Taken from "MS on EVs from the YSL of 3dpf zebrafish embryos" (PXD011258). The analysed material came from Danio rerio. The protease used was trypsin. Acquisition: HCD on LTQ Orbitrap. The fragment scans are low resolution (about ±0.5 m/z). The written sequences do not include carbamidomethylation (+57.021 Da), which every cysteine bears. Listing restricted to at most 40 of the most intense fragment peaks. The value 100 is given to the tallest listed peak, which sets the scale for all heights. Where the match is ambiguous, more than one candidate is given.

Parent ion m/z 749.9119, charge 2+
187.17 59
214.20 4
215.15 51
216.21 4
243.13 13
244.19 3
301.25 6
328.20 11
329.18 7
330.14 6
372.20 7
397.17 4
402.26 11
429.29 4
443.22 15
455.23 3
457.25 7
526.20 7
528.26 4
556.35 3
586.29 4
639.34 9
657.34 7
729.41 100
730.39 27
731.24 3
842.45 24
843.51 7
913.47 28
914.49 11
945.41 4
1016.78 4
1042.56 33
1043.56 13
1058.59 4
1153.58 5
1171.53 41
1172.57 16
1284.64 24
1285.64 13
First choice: TIIEEAIPMVTGPK (confidence 99%)
Modifications: none; Formula: C67H115N15O21S; Monoisotopic mass: 1497.8113 Da; Precursor error: -1.3 ppm; Share of listed intensity explained: 85%; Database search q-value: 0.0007; Order taken from the database: T1-I2, P8-V10, P13-K14
Assigned peaks: y(2) = 244.19, y(3) = 301.25, y(4) = 402.26, y(7) = 729.41, y(8) = 842.45, y(9) = 913.47, y(10) = 1042.56, y(11) = 1171.53, y(12) = 1284.64, b(2) = 215.15, b(3) = 328.20, b(4) = 457.25, b(5) = 586.29, b(6) = 657.34, y(11)-H2O = 1153.58, b(6)-H2O = 639.34, a(2) = 187.17, a(4) = 429.29, y(7) iso1 = 730.39, y(8) iso1 = 843.51, y(9) iso1 = 914.49, y(10) iso1 = 1043.56, y(11) iso1 = 1172.57, y(12) iso1 = 1285.64